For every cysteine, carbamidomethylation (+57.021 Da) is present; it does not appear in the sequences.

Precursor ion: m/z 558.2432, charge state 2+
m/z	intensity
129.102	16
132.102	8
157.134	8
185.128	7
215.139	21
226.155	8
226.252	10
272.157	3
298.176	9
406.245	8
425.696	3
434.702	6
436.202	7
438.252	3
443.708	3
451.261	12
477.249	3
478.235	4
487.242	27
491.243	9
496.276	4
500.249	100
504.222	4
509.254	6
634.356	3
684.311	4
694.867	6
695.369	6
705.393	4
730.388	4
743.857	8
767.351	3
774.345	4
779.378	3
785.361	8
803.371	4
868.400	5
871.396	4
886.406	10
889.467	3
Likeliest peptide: KPPT[Phospho]PTTT[Phospho]L
Match confidence: 0.90
Other candidates: KPPT[Phospho]PT[Phospho]TTL (prob. 0.10)
PTMs: phosphorylation on T4 and phosphorylation on T8
Calculated monoisotopic mass: 1114.4713 Da
Intensity explained: 24%
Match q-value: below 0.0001
Protein match: Zinc-finger homeodomain protein 5 (ZHD5, Q9FRL5)
Protein positions: 301-309
Species: Arabidopsis thaliana
Stretches of unproven order: K1-P2, P3-T4, P5-T7
Interpreted peaks (best match):
mz,ion
132.102,y1
215.139,y2-98
226.155,b2
406.245,b4-98
443.708,b8-98(2+)
504.222,b4
509.254,precursor-98(2+)
684.311,b6-18
705.393,b7-98
785.361,b7-18
803.371,b7
886.406,b8-98

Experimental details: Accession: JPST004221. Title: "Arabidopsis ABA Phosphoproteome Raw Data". The sample was sourced from Arabidopsis thaliana. Conditions of this sample: strain: Col-0; genotype: wild type; material: shoot; treatment: abscisic acid (ABA); dose: 50 µM; time: 90 min; extract: phosphopeptide enrichment (HAMMOC). The protease here was trypsin. Fragmentation by HCD; spectra measured on Q Exactive.